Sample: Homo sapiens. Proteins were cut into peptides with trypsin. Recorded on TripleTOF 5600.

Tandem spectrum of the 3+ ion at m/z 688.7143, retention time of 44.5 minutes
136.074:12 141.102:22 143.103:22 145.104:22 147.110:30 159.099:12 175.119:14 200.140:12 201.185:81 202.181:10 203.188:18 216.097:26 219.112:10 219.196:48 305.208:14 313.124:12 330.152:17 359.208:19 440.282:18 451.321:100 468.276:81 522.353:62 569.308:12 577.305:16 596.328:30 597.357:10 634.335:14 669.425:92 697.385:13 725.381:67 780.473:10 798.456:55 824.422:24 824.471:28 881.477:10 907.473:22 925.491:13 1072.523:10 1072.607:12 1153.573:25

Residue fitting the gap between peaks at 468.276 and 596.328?
With a residue mass of 128.059, glutamine (Q) matches the gap of 128.052.

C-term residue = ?
K, lysine.

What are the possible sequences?
[iTRAQ8plex]-YQEVTNNLEFAK[iTRAQ8plex], 99%

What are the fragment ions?
y1 (451.321) | y2 (522.353) | y3 (669.425) | y4 (798.456) | b1 (468.276) | b2 (596.328) | b3 (725.381) | b5 (925.491) | b7 (1153.573) | b5-18 (907.473) | a1 (440.282) | a3 (697.385) | internal TN (216.097) | internal FA (219.112) | Imm-Y (136.074)